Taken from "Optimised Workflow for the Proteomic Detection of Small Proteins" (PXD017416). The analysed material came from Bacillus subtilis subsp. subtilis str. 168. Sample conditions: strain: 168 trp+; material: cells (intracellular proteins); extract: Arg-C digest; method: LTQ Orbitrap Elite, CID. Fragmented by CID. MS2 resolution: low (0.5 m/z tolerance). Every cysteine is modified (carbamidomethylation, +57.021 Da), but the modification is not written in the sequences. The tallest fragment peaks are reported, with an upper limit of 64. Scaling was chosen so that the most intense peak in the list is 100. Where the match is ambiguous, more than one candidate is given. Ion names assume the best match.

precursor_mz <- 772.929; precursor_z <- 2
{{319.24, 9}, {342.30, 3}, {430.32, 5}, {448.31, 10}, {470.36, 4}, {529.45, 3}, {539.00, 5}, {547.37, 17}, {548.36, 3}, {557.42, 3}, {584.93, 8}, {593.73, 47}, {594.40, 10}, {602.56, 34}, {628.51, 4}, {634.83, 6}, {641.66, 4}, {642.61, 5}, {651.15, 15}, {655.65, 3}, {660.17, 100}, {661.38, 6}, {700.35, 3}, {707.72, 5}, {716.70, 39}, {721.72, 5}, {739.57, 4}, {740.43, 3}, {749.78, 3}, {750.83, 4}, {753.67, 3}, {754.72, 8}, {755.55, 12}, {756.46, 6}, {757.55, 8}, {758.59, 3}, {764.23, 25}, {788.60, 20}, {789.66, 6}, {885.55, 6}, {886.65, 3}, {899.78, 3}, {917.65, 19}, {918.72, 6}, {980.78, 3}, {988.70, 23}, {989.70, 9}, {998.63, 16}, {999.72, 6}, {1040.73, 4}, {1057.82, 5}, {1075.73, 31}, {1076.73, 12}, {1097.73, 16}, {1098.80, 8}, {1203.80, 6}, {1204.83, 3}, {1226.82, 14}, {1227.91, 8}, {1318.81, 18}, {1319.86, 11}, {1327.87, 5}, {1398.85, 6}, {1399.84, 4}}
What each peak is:
319.24  y3 +TAK
448.31  y4 +E
547.37  y5 +V
788.60  y7 +KI
917.65  y8 +E
988.70  y9 +A
1075.73  y10 +S
1203.80  y11 +Q
602.56  y11(2+)
1318.81  y12 +D
660.17  y12(2+)
716.70  y13(2+) +L
342.30  b3 +ILD
470.36  b4 +Q
557.42  b5 +S
628.51  b6 +A
757.55  b7 +E
885.55  b8 +K
998.63  b9 +I
1097.73  b10 +V
1226.82  b11 +E
1327.87  b12 +T
1398.85  b13 +A
430.32  y4-18
1057.82  y10-18
651.15  y12-18(2+)
739.57  b7-18
980.78  b9-18
764.23  precursor-18(2+)
548.36  y5 M+1
758.59  b7 M+1
789.66  y7 M+1
886.65  b8 M+1
918.72  y8 M+1
989.70  y9 M+1
999.72  b9 M+1
1076.73  y10 M+1
1098.80  b10 M+1
1204.83  y11 M+1
1227.91  b11 M+1
1319.86  y12 M+1
1399.84  b13 M+1
ID: ILDQSAEKIVETAK, probability 0.99
PTMs: none; Share of listed intensity explained: 78%; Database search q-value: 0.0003; Protein: Small ribosomal subunit protein uS10 (rpsJ, P21471); Organism: Bacillus subtilis; Residues the ladder does not order: none